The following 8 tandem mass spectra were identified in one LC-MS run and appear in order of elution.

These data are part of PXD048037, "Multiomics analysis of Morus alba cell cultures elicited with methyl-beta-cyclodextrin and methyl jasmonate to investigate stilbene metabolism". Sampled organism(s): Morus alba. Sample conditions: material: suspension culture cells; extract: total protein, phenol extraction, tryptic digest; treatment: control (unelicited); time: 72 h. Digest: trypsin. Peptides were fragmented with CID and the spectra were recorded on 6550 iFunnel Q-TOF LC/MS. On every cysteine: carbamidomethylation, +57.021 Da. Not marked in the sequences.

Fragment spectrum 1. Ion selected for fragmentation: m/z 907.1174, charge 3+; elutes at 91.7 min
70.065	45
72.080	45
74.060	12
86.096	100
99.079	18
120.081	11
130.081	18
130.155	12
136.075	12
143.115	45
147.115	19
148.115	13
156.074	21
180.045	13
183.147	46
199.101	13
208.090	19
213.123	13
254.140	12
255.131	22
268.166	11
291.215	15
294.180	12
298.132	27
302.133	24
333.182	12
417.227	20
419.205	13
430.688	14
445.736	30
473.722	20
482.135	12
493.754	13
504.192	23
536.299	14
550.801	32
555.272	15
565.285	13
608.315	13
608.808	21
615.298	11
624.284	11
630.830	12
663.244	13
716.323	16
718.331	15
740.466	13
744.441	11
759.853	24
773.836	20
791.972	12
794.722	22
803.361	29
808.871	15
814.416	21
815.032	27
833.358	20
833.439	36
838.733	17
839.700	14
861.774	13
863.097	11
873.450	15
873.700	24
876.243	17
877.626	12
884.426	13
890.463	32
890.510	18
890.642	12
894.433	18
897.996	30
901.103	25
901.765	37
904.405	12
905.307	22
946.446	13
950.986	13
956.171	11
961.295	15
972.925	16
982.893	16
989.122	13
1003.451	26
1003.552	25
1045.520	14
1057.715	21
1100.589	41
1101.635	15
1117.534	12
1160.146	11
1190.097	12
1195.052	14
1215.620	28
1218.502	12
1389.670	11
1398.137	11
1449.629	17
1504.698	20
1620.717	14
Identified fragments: y1 147.12, y1(2+) 74.06, y2 294.18, y4 536.30, y5(2+) 333.18, y7 833.44, y7(2+) 417.23, y8 890.46, y8(2+) 445.74, y9 1003.55, y10 1100.59, y10(2+) 550.80, y11(2+) 608.32, y13 1389.67, b3 268.17, b6 555.27, b7 718.33, b8 833.36, b9 904.41, b12 1215.62, b15 1504.70, y8-17 873.45, y9-17(2+) 493.75, a2 143.12, precursor-18(3+) 901.10, int(VDS) 302.13, immonium P 70.07, immonium V 72.08, immonium L/I 86.10, immonium F 120.08, immonium Y 136.08
Candidates:
1. AVPEGTYDAVIVDSSDPIGPAEELFK 99%
PTMs: none | Neutral mass: 2718.330 Da

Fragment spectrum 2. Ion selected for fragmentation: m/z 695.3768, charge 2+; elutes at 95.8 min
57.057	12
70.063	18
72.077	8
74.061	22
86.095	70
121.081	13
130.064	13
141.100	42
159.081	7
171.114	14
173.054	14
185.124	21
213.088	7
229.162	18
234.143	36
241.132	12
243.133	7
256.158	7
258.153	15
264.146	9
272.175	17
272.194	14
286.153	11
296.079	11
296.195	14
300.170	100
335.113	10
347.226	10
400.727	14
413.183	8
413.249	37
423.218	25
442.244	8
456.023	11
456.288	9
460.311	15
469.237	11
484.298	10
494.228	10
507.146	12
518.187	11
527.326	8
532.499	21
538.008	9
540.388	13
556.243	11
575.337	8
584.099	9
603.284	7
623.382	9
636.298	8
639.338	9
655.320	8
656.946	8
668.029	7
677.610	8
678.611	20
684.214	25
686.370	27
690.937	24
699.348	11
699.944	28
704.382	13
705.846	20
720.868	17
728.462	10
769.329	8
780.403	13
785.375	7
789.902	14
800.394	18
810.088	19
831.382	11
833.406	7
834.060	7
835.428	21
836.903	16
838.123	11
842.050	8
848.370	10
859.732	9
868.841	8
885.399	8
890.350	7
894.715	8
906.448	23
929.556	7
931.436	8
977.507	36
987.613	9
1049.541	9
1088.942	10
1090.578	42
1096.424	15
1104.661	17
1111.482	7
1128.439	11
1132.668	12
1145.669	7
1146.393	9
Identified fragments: y2 234.14, y3 347.23, y4 460.31, y5 575.34, y6 704.38, y7 835.43, y8 906.45, y9 977.51, y10 1090.58, b2 300.17, b3 413.25, b4 484.30, b6 686.37, a2 272.18, int(WLAA) 442.24, immonium L/I 86.10
Candidates:
1. IWLAAMEDLLSK 99%
PTMs: none | Neutral mass: 1388.739 Da

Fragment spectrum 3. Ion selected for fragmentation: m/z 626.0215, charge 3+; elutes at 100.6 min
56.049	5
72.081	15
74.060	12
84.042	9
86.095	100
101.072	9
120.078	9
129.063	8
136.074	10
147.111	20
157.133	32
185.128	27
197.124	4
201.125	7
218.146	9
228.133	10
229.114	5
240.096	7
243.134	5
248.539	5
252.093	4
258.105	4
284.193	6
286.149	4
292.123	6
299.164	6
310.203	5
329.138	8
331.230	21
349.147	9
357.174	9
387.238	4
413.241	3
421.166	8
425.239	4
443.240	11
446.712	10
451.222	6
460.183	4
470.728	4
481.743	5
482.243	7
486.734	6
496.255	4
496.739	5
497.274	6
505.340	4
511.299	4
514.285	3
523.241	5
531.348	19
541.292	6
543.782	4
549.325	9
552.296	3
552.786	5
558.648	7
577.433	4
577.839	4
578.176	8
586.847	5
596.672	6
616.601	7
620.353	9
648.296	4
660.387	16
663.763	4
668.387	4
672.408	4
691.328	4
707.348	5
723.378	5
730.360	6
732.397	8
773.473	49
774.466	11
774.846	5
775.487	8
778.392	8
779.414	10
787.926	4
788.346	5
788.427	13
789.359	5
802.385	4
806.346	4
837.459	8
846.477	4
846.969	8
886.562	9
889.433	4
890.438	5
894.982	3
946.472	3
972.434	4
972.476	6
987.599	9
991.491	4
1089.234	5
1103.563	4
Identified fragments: y1 147.11, y1(2+) 74.06, y2 218.15, y3 331.23, y5 531.35, y6 660.39, y7 773.47, y7(2+) 387.24, y8 886.56, y9 987.60, y11(2+) 586.85, y12(2+) 668.39, y13(2+) 732.40, b2 185.13, b3 284.19, b4 413.24, b5 541.29, b8 889.43, b10 1103.56, y2-17 201.13, y10-18(2+) 549.33, y11-18(2+) 577.84, y14-18(2+) 787.93, y14-17(2+) 788.43, y15-18(2+) 837.46, b9-18 972.48, a2 157.13, int(VE) 229.11, int(EQ-18) 240.10, int(IE) 243.13, int(EQ) 258.11, int(QYG) 349.15, int(VEQ) 357.17, int(EQY) 421.17, immonium V 72.08, immonium L/I 86.10, immonium Y 136.07, b8 isotope 890.44
Candidates:
1. AIVEQYGQTIIESLLAK 99%
PTMs: none | Neutral mass: 1875.043 Da

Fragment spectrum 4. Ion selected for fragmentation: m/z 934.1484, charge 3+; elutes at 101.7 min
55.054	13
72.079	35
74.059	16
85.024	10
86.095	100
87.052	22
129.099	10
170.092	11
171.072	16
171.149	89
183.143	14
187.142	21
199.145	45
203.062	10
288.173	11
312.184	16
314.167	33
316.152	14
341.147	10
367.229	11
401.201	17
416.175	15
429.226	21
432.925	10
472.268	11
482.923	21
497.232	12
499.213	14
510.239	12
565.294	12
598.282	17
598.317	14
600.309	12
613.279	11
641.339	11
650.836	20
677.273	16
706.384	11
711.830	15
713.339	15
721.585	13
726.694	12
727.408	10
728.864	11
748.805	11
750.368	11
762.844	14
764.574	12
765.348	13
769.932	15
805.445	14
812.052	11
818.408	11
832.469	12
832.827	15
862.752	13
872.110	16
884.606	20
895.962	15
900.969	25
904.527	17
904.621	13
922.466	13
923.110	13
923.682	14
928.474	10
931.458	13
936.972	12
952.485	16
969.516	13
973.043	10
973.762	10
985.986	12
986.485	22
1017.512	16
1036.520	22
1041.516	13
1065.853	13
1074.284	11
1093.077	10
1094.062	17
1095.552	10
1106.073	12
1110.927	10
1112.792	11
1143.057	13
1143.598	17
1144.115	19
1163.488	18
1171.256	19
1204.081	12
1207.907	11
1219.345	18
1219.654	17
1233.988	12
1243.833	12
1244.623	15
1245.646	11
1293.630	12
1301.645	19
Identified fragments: y1(2+) 74.06, y17(2+) 985.99, y18(2+) 1036.52, y19(2+) 1093.08, y20(2+) 1143.60, y23(2+) 1301.65, b2 199.15, b3 314.17, b4 401.20, y14-18(2+) 818.41, b5-18 497.23, b6-18 598.28, b12-18 1244.62, a2 171.15, precursor-17(3+) 928.47, int(VDSN) 416.18, immonium V 72.08, immonium L/I 86.10, y17(2+) isotope 986.49
Candidates:
1. VVDSNTLTVAFDETTTLEDVDKLFK 90%
PTMs: none | Neutral mass: 2799.423 Da

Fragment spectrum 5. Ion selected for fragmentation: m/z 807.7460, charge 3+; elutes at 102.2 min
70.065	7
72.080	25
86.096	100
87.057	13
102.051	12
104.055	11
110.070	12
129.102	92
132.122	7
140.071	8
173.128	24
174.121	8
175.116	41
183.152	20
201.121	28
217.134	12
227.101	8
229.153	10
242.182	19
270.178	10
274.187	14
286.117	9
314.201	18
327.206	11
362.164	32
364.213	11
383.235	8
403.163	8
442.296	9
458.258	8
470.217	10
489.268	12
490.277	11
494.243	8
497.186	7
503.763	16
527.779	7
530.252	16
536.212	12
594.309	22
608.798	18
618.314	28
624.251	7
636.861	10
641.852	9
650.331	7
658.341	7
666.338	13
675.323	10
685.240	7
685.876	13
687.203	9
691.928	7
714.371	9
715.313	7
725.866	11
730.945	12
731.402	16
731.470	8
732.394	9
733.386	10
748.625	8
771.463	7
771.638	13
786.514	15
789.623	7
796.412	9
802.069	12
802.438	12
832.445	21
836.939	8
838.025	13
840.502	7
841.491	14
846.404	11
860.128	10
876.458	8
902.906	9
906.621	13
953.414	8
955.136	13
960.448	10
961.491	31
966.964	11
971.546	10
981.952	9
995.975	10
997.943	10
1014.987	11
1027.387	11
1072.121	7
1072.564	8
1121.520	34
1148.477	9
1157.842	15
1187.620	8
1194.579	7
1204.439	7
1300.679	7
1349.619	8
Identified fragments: y1 175.12, y2 274.19, y5 618.31, y6 731.40, y7 832.45, y8 961.49, y9 1121.52, y11 1349.62, y11(2+) 675.32, b2 201.12, b4 442.30, b5(2+) 270.18, b7(2+) 364.21, b8 840.50, b9 971.55, b11 1187.62, b11(2+) 594.31, b12 1300.68, b17(2+) 966.96, y6-17 714.37, y10-18(2+) 608.80, y17-17(2+) 981.95, b12-18(2+) 641.85, b18-18(2+) 1014.99, a2 173.13, precursor-17(3+) 802.07, int(LCE) 403.16, immonium P 70.07, immonium V 72.08, immonium L/I 86.10, immonium M 104.06
Candidates:
1. SILKPGMLMTDLCETLENTVR 99%
PTMs: only the fixed ones | Neutral mass: 2420.216 Da

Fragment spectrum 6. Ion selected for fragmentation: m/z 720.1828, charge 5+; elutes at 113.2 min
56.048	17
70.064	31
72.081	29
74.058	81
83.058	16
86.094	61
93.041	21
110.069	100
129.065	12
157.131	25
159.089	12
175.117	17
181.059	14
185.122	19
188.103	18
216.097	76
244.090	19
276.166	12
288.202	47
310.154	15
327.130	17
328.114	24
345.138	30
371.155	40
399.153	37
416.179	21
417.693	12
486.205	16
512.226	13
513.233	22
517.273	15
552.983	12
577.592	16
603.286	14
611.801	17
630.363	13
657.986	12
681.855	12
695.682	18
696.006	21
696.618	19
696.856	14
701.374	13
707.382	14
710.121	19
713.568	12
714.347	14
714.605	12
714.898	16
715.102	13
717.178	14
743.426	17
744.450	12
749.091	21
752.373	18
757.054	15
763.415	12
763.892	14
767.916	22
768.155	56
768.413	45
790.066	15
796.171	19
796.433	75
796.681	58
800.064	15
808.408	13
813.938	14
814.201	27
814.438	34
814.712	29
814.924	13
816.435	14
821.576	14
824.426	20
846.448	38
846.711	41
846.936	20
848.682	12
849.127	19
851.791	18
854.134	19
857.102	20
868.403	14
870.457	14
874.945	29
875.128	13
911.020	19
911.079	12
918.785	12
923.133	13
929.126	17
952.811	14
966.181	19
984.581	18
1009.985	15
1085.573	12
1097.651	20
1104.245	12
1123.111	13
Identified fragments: y1 175.12, y2 288.20, y4 517.27, y5 630.36, y9 984.58, y10 1097.65, y16(2+) 911.02, y27(3+) 966.18, b2 216.10, b3 345.14, b4 416.18, b12(2+) 611.80, b3-18 327.13, b3-17 328.11, b4-17 399.15, b5-17 512.23, b12-17(2+) 603.29, a2 188.10, immonium P 70.06, immonium V 72.08, immonium L/I 86.09, immonium H 110.07
Candidates:
1. TNEAIATAHELAMSAGHAQFTPLHLAVALINDLR 90%
PTMs: none | Neutral mass: 3595.878 Da

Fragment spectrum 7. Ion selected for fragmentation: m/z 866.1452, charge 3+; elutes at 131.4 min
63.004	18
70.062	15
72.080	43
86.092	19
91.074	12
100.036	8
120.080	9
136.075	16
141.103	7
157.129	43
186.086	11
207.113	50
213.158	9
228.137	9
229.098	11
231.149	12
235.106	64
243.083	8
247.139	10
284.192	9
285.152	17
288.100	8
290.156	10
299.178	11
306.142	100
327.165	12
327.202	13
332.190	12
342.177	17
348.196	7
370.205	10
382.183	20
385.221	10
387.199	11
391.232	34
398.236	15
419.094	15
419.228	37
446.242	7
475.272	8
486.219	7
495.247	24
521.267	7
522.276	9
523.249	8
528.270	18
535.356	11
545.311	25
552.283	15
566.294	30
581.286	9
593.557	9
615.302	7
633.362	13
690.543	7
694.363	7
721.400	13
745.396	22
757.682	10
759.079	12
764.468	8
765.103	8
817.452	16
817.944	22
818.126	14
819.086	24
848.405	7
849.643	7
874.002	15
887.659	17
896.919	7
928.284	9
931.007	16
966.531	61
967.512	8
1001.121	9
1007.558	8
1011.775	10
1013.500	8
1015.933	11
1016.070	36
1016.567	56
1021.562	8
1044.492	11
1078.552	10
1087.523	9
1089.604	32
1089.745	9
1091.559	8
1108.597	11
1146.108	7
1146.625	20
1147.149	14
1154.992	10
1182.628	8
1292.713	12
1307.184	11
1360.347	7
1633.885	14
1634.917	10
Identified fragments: y4 535.36, y8 1021.56, y11 1292.71, y14 1633.89, y14(2+) 817.45, y15(2+) 874.00, y16(2+) 931.01, y17(2+) 966.53, y18(2+) 1016.07, y19(2+) 1089.60, b2 235.11, b3 306.14, b4 419.23, b5 566.29, y5-17 633.36, y18-17(2+) 1007.56, a2 207.11, a4 391.23, immonium V 72.08, immonium F 120.08, immonium Y 136.08, y18(2+) isotope 1016.57
Candidates:
1. AYAIFVANLPMIATVEELDKLFK 99%
PTMs: none | Neutral mass: 2595.414 Da

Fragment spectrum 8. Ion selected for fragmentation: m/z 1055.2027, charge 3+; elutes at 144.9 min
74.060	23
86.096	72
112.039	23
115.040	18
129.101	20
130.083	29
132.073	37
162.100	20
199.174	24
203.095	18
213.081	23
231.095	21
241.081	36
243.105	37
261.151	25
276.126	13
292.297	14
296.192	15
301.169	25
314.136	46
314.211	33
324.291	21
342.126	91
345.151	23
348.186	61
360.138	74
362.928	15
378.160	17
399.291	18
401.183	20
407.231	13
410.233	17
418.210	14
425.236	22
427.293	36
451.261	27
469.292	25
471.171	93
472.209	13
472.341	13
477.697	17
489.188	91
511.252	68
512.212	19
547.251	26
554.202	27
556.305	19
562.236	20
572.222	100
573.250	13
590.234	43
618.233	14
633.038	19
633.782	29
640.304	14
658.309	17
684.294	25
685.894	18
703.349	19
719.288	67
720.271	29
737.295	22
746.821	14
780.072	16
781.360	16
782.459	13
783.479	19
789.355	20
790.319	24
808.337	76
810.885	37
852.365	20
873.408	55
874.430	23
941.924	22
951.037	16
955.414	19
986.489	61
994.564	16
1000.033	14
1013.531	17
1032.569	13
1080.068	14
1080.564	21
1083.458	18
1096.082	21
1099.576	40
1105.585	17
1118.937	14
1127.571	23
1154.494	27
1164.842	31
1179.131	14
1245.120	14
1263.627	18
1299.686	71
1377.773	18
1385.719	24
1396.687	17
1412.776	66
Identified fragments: y1(2+) 74.06, y2 261.15, y3 348.19, y4 511.25, y5 658.31, y7 873.41, y8 986.49, y9 1099.58, y11 1299.69, y12 1412.78, b3 360.14, b4 489.19, b5 590.23, b6 737.30, b7 808.34, b8 955.41, b9 1083.46, b10 1154.49, y1-18 129.10, y5-18 640.30, y18-17(2+) 1032.57, y19-18(2+) 1096.08, b2-18 241.08, b3-18 342.13, b4-18 471.17, b5-18 572.22, b6-18 719.29, b7-18 790.32, a2 231.10, a5 562.24, int(AFQA) 418.21, int(LLSL) 427.29, int(FYSN) 512.21, immonium L/I 86.10
Candidates:
1. [Acetyl]-SETETFAFQAEINQLLSLIINTFYSNK 99%
PTMs: acetylation on the N-terminus | Neutral mass: 3162.586 Da